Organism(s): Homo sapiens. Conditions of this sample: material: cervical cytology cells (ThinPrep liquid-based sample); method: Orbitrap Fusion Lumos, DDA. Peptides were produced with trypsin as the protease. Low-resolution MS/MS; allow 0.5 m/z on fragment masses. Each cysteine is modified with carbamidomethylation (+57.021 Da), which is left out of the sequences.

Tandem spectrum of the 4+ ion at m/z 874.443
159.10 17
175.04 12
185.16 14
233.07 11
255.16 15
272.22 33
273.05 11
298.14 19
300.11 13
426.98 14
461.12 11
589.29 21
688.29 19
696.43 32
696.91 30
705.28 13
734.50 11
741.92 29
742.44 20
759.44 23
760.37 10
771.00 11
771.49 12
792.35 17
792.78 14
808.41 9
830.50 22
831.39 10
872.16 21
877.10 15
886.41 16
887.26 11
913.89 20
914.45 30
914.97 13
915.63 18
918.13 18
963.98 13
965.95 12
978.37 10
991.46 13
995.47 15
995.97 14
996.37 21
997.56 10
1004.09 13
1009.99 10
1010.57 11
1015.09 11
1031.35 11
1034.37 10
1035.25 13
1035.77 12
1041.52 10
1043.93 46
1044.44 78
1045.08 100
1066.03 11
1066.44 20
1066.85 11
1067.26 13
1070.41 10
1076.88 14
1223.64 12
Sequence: WLPAEYEDGFSLPYGWTPGVKRN[+0.9840]GFPVALAR - 75% or something else - 25%
Observed mass: 3493.743 Da
Annotation: 175.04 is y1 | 830.50 is y8 | 792.35 is y15²⁺ | 914.45 is y17²⁺ | 995.47 is y18²⁺ | 1044.44 is y19²⁺ | 696.43 is y19³⁺ | 1009.99 is y27³⁺ | 1066.03 is y29³⁺ | 300.11 is b2 | 272.22 is a2 | 159.10 is W immonium | 831.39 is y8 M+1